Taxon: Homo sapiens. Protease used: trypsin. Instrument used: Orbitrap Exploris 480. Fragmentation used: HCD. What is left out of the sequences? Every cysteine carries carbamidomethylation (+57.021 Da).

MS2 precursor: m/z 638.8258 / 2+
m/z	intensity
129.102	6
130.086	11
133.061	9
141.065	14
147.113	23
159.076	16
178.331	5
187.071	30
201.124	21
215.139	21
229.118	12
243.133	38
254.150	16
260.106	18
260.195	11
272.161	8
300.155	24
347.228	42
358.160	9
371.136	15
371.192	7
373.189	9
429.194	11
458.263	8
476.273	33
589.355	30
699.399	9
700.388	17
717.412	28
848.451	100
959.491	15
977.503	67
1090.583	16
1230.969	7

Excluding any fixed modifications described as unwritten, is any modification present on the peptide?
No, nothing to report.

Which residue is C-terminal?
Lysine, i.e. K.

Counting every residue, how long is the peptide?
It contains 11 residues.

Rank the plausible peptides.
ADLEMQIESLK
P(correct): 0.99

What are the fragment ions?
y1-H2O = 129.10, y1-NH3 = 130.09, y1 = 147.11, a2 = 159.08, b2 = 187.07, internal SL = 201.12, internal LE-CO = 215.14, internal DL = 229.12, internal LE = 243.13, internal MQ = 260.11, y2 = 260.20, a3 = 272.16, b3 = 300.16, y3 = 347.23, internal DLE = 358.16, internal QIE = 371.19, internal MQI = 373.19, b4 = 429.19, y4-H2O = 458.26, y4 = 476.27, y5 = 589.36, y6-H2O = 699.40, y6-NH3 = 700.39, y6 = 717.41, y7 = 848.45, y8-H2O = 959.49, y8 = 977.50, y9 = 1090.58

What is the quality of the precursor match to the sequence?
The error is -0.8 ppm, given a calculated m/z of 638.8263.

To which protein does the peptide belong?
Keratin, type I cytoskeletal 14 (KRT14, P02533), residues 233 to 243.

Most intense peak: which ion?
The peak at m/z 848.451 is y7: the last 7 residues (MQIESLK), charge 1+.

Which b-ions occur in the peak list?
b2, b3 and b4.